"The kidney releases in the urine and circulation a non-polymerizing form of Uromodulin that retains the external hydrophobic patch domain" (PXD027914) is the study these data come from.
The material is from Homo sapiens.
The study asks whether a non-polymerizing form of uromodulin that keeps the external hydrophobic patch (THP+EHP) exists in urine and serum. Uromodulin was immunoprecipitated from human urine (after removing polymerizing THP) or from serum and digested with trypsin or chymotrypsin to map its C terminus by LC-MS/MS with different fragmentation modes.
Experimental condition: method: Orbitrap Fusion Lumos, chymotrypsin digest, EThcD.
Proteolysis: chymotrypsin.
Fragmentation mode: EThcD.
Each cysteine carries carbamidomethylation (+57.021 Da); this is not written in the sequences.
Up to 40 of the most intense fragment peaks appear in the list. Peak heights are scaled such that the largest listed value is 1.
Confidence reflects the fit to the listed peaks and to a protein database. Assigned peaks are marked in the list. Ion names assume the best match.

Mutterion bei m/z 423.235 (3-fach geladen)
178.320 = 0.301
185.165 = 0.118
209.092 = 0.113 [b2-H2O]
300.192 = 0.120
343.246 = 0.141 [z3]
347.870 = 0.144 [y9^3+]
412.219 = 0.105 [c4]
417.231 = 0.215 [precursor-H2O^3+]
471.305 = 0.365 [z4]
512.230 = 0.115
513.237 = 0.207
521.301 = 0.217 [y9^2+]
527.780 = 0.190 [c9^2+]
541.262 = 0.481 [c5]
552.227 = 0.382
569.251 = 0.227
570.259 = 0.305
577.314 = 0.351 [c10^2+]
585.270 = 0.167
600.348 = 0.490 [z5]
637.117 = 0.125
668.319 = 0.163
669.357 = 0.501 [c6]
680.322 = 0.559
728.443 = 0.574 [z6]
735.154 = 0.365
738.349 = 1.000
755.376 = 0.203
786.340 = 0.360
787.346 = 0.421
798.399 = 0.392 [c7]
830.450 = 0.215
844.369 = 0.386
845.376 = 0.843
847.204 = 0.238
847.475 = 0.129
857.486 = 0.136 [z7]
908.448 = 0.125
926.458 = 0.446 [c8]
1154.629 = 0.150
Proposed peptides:
- EPPAEKEQKVL | almost certain
Chemical formula: C56H94N14O19
Calculated monoisotopic mass: 1266.6820 Da
Protein match: CD5 antigen-like (CD5L, O43866)
Taxon: Homo sapiens
Residues the ladder does not order: E1-P2, P3-A4